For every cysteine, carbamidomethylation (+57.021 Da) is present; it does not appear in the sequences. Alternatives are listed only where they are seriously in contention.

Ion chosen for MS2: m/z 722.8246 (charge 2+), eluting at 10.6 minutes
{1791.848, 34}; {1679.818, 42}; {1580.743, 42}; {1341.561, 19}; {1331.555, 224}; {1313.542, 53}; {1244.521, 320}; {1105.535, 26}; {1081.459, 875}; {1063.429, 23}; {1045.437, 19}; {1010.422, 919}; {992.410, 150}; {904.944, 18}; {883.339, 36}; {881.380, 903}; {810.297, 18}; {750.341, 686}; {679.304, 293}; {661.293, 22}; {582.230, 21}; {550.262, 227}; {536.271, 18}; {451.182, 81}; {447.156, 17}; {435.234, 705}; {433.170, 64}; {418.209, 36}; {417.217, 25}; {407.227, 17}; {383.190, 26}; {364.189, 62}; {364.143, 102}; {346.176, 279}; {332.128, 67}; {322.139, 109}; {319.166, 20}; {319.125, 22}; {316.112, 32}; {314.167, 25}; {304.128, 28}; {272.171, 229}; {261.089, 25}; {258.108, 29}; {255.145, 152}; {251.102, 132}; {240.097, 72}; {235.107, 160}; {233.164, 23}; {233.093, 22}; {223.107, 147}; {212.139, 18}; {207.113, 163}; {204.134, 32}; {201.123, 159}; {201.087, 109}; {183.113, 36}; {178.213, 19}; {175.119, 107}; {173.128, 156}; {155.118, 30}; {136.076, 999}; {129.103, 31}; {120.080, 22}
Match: LSYAEMAEDYPR, probability 99%
Modified residues: none
Elemental formula: C63H93N15O22S
Share of listed intensity explained: 81%
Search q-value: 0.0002
Order taken from the database: A4-E5
Assigned peaks:
m/z 136.076: Y immonium
m/z 173.128: a2
m/z 175.119: y1
m/z 183.113: b2-H2O
m/z 201.087: internal-AE
m/z 201.123: b2
m/z 207.113: internal-YA-CO
m/z 223.107: internal-SY-CO
m/z 233.093: internal-EM-CO
m/z 235.107: internal-YA
m/z 251.102: internal-SY
m/z 255.145: y2-NH3
m/z 261.089: internal-EM
m/z 272.171: y2
m/z 304.128: internal-SYA-H2O
m/z 316.112: internal-AED
m/z 322.139: internal-SYA
m/z 332.128: internal-AEM
m/z 346.176: b3-H2O
m/z 364.189: b3
m/z 417.217: b4-H2O
m/z 418.209: y3-NH3
m/z 435.234: y3
m/z 447.156: internal-MAED
m/z 451.182: internal-SYAE
m/z 550.262: y4
m/z 661.293: y5-H2O
m/z 679.304: y5
m/z 750.341: y6
m/z 881.380: y7
m/z 992.410: b9-H2O
m/z 1081.459: y9
m/z 1244.521: y10
m/z 1313.542: y11-H2O
m/z 1331.555: y11

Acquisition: The digestion used trypsin. Instrument | Orbitrap Fusion Lumos.